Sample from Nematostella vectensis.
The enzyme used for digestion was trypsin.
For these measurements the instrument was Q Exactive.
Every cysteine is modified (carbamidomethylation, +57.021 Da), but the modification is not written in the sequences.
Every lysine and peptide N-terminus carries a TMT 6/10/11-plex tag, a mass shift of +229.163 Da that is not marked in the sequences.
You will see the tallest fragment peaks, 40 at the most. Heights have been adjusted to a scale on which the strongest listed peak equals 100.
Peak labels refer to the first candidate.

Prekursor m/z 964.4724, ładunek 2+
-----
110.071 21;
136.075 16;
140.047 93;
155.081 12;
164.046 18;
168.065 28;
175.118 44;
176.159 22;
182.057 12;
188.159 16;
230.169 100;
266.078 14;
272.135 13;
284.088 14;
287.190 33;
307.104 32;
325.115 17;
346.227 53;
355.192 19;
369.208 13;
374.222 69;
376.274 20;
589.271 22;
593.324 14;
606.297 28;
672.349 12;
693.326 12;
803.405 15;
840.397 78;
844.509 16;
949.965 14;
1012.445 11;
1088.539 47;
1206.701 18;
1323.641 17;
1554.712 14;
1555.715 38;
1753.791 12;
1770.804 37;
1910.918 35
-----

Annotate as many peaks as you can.
175.118 → y1
606.297 → y5
693.326 → y6
840.397 → y7
1012.445 → y9
1554.712 → y15
287.190 → b1
374.222 → b2
803.405 → b7
1088.539 → b10
272.135 → y2-NH3
589.271 → y5-NH3
346.227 → a2
155.081 → int. PG
136.075 → immonium Y
230.169 → intact tag

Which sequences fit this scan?
GSPGSTSLGDFSPGYNR
Conf.: 99%

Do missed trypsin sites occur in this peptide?
The peptide contains none.

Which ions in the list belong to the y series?
y1, y5, y6, y7, y9 and y15.

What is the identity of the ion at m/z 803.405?
For m/z 803.405, the assignment is b7: the first 7 residues (GSPGSTS), charge 1+.